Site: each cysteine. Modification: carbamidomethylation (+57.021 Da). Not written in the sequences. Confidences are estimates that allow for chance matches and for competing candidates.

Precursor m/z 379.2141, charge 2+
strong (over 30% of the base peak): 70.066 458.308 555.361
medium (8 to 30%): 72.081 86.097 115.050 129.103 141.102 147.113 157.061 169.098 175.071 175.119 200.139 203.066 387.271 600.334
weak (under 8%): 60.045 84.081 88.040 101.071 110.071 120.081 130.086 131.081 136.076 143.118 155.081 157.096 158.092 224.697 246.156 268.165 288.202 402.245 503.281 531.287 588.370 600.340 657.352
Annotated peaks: 175.119 (y1); 288.202 (y2); 387.271 (y3); 458.308 (y4); 555.361 (y5); 203.066 (b2); 158.092 (y1-NH3); 60.045 (a1); 175.071 (a2); 141.102 (internal PA-CO); 169.098 (internal PA); 268.165 (internal PAV); 70.066 (imm P); 72.081 (imm V); 86.097 (imm L/I); 88.040 (imm D)
Rank 1: SDPAVIR
Estimated confidence: secure
Alternatives: none close
Modifications: none; Elemental formula: C32H56N10O11; Theoretical neutral mass: 756.4130 Da; Mass error: +0.8 ppm; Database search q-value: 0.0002; Source protein: pyridoxal 5'-phosphate synthase (glutamine hydrolyzing) (BJF96_g8177, A0A2J8EZP3); Residues: 85-91; Organism: Verticillium dahliae; Precursor neutral mass: 756.414 Da

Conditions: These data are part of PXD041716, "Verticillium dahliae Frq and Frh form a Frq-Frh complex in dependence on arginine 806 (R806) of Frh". Sample origin: Verticillium dahliae JR2. Conditions of this sample: strain: JR2; material: mycelium; medium: simulated xylem medium; time: 2 days; extract: GFP pull-down eluate. Proteolysis: trypsin. Acquisition was done on Q Exactive HF. Charge deconvolution was applied to those fragments whose charge was readable.